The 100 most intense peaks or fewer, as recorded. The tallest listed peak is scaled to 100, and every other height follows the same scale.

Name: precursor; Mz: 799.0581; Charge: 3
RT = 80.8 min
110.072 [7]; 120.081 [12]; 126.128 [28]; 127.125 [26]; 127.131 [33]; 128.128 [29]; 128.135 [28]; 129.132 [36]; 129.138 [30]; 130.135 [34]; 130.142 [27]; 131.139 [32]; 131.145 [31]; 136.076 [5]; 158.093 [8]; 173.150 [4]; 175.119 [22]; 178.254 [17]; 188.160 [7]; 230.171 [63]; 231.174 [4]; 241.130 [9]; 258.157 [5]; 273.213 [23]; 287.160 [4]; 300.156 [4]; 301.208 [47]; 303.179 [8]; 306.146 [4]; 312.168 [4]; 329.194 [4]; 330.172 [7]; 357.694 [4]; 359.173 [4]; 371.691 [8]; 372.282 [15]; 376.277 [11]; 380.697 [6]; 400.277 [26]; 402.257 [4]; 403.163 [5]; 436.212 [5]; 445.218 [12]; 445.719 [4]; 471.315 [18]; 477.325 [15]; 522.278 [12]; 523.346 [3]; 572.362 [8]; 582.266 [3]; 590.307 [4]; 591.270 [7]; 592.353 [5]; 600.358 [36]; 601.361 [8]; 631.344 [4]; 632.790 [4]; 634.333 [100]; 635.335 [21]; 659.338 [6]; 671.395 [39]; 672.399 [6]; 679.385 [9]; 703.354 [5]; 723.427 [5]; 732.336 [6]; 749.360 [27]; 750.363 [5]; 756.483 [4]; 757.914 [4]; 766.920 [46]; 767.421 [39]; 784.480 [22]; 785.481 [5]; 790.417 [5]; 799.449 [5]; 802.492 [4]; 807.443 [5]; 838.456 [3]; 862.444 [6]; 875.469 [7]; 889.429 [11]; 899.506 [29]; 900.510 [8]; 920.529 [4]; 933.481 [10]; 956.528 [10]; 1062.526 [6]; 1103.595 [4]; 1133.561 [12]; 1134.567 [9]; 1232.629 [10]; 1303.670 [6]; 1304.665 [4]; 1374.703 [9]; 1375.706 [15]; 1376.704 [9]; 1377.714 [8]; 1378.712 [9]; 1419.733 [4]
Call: (+229.16)-YEHTEYEM(+15.99)FLQSDTK(+229.16) (0.99)
Modifications: a TMT 6/10/11-plex tag on the N-terminus, oxidation on M8 and a TMT 6/10/11-plex tag on K15
Theoretical neutral mass: 2394.1455 Da
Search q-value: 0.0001
Neutral mass: 2394.152 Da
Ions assigned:
- 376.277: y1+
- 477.325: y2+
- 592.353: y3+
- 679.385: y4+
- 807.443: y5+
- 920.529: y6+
- 522.278: b2+
- 659.338: b3+
- 330.172: b3++
- 380.697: b4++
- 889.429: b5+
- 445.218: b5++
- 591.270: b7++
- 790.417: y5-NH3+
- 371.691: b4-H2O++
- 436.212: b5-H2O++
- 582.266: b7-H2O++
- 631.344: a3+
- 110.072: H immonium
- 120.081: F immonium
- 136.076: Y immonium
- 230.171: intact tag
- 126.128: tag reporter
- 127.125: tag reporter
- 127.131: tag reporter
- 128.128: tag reporter
- 128.135: tag reporter
- 129.132: tag reporter
- 129.138: tag reporter
- 130.135: tag reporter
- 130.142: tag reporter
- 131.139: tag reporter
- 131.145: tag reporter
- 231.174: intact tag 13C
- 445.719: b5++ 13C

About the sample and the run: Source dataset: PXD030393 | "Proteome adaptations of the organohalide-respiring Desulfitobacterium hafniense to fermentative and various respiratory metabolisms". The biological source of the sample is Desulfitobacterium hafniense DCB-2. Sample details: strain: DCB-2; material: cells; extract: OFF-Gel peptide fraction; fraction: 01. The proteins underwent trypsin digestion. The peptide ions were fragmented by HCD; the mass spectrometer was Orbitrap Fusion Lumos.